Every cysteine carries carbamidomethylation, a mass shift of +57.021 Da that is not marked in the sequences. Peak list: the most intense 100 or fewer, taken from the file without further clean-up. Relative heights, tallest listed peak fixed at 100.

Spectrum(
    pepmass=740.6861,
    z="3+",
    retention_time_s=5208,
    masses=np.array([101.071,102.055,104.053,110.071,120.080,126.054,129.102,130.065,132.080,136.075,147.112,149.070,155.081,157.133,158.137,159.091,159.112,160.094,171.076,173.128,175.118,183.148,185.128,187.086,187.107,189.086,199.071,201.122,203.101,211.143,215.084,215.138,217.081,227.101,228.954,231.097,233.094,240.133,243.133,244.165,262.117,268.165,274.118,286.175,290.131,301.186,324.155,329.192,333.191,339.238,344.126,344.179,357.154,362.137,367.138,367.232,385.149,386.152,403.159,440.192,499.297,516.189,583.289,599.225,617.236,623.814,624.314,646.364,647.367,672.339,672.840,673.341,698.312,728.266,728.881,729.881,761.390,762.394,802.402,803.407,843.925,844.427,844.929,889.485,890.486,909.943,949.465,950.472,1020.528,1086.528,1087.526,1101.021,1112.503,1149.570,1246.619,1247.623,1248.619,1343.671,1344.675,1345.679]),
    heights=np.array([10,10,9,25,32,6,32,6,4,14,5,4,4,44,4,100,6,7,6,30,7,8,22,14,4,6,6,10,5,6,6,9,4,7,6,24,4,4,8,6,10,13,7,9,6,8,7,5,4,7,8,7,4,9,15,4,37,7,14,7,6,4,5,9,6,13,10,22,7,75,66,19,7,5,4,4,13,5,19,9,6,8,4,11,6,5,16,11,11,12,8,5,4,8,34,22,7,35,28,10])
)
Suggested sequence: ESWMTELPPEMKDFGLGPR
Match confidence: 99%
Share of listed intensity explained: 65%; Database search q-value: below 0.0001; Protein: GPALPP motifs-containing protein 1 (GPALPP1, Q8IXQ4); Residues: 189-207; Organism: Homo sapiens; Observed mass: 2219.036 Da
Peak labels: 102.06 is a1; 104.05 is M immonium; 120.08 is F immonium; 155.08 is int GP; 159.09 is W immonium; 160.09 is W immonium iso1; 175.12 is y1; 183.15 is int LP-CO; 189.09 is a2; 199.07 is b2-H2O; 203.10 is int TE-CO; 211.14 is int LP; 215.08 is int MT-H2O; 215.14 is int EL-CO; 217.08 is b2; 227.10 is int PE; 231.10 is int TE; 233.09 is int MT; 243.13 is int EL; 268.17 is int LGP; 274.12 is int SW; 324.16 is int PPE; 329.19 is y3; 344.13 is int MTE-H2O; 344.18 is int TEL; 362.14 is int MTE; 385.15 is b3-H2O; 386.15 is b3-H2O iso1; 403.16 is b3; 499.30 is y5; 516.19 is b4-H2O; 583.29 is int PPEMK; 617.24 is b5-H2O; 623.81 is y11^2+; 624.31 is y11^2+ iso1; 646.36 is y6; 647.37 is y6 iso1; 672.34 is y12^2+; 672.84 is y12^2+ iso1; 673.34 is y12^2+ iso2; 698.31 is int PPEMKD; 728.88 is y13^2+; 761.39 is y7; 762.39 is y7 iso1; 843.93 is y15^2+; 844.43 is y15^2+ iso1; 844.93 is y15^2+ iso2; 889.49 is y8; 890.49 is y8 iso1; 1020.53 is y9; 1149.57 is y10; 1246.62 is y11; 1247.62 is y11 iso1; 1248.62 is y11 iso2; 1343.67 is y12; 1344.68 is y12 iso1; 1345.68 is y12 iso2

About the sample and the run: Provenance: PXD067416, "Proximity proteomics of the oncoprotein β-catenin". Sample organism: Homo sapiens. For digestion, trypsin was used. Fragmentation was carried out by HCD, with LTQ Orbitrap Velos as the instrument.